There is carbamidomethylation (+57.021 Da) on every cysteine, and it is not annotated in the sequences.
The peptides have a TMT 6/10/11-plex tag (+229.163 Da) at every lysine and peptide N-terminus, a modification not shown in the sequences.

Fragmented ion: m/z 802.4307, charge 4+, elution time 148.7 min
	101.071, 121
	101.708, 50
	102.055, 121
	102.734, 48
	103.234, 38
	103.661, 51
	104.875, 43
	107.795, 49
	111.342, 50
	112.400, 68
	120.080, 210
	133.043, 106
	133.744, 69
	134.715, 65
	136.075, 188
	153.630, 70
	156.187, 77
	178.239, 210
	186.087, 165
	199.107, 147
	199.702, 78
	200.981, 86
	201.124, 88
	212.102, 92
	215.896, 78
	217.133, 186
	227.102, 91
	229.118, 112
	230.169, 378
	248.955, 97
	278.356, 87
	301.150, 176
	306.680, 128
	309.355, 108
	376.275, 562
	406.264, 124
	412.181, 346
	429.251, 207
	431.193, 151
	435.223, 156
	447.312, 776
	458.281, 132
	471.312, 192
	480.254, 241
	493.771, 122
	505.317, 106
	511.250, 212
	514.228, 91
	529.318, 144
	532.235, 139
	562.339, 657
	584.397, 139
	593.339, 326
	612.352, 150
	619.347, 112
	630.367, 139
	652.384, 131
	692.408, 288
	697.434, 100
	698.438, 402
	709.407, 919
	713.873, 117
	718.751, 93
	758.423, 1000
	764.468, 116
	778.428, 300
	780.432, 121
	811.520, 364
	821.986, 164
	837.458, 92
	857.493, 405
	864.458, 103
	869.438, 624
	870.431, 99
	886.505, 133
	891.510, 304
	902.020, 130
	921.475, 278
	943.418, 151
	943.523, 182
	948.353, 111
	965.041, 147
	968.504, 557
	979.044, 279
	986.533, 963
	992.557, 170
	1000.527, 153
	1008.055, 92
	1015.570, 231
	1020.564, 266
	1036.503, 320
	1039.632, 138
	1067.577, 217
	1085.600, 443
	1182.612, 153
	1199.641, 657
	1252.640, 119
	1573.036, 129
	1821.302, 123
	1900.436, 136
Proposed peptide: LQLNLVEMKDENATLDGGDVLFTGR (very strong)
Monoisotopic mass: 3205.7059 Da; Precursor mass error: -3.8 ppm; Matched intensity: 23%; Order not shown by the fragments: L1-Q2, V6-E7, M8-K9, T14-L15, G18-D19, F22-R25
Peak annotations:
  101.07 imm(Q)
  102.06 imm(E)
  120.08 imm(F)
  230.17 cleaved tag
  471.31 b2
  480.25 y4
  584.40 b3
  593.34 y5
  692.41 y6
  698.44 b4
  764.47 b9²⁺
  811.52 b5
  821.99 b10²⁺
  864.46 y8
  886.51 b11²⁺
  921.48 y9
  943.52 b12²⁺
  979.04 b13²⁺
  1020.56 b14-H2O²⁺
  1036.50 y10
  1039.63 b7
Likely also present: IDATQVEVNPFGETPEGQVVCFDAK, charge 4, m/z 802.91; its peaks: y1 376.28, y2 447.31, b2 458.28, b3 529.32, y3 562.34, b4 630.37, y4 709.41, b5 758.42, b6 857.49, y5 869.44, y6 968.50, b7 986.53, y7 1067.58, b8 1085.60, b9 1199.64

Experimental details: The biological material was derived from Felis catus. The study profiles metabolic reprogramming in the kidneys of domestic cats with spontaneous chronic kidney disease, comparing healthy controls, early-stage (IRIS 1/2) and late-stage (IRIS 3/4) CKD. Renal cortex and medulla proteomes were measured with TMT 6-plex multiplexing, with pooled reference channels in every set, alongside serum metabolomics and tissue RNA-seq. The sample: material: kidney cortex. Digest: trypsin. Tandem mass spectra were obtained on Orbitrap Fusion Lumos.